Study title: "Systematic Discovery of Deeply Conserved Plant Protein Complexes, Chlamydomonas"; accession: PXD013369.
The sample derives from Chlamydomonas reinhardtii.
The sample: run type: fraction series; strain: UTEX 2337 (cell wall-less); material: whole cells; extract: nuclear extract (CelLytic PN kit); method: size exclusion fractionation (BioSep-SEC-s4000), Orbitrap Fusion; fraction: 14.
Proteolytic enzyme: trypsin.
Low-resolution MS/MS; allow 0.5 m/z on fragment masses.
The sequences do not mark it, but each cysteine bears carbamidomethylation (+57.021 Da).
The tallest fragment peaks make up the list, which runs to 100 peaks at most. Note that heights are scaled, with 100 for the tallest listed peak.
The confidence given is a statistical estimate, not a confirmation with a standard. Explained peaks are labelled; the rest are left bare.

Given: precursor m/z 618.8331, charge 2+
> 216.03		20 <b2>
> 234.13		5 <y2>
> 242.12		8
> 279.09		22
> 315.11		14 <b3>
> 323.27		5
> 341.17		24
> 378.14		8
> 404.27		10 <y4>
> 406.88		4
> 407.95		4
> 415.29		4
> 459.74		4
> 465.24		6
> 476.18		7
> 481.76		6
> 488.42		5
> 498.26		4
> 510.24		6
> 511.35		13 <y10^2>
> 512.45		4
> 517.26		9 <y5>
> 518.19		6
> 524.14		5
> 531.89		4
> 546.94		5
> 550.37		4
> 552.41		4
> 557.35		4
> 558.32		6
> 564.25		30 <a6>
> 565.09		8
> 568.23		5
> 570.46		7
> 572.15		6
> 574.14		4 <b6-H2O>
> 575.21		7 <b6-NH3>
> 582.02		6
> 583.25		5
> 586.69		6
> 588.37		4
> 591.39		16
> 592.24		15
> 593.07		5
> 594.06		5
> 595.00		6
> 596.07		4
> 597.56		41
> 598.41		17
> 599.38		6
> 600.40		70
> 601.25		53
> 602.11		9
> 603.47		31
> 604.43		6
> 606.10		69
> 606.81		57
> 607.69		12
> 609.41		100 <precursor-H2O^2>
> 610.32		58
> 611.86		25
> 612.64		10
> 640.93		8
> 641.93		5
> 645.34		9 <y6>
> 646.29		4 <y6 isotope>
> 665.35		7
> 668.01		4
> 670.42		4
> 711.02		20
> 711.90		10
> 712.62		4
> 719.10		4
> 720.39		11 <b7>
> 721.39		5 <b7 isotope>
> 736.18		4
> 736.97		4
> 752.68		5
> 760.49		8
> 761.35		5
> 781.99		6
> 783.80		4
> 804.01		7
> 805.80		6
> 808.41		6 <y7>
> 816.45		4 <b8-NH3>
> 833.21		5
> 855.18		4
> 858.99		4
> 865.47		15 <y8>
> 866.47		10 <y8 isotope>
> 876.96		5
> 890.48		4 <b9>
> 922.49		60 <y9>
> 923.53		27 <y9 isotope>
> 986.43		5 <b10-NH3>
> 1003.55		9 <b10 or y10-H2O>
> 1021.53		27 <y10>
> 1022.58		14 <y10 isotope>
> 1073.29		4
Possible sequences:
1. TNVGGYQLGLSK, probability 0.99
Modifications: none | Calculated mass: 1235.6510 Da | Error: +0.5 ppm | Matched intensity: 33% | Order not shown by the fragments: T1-N2, S11-K12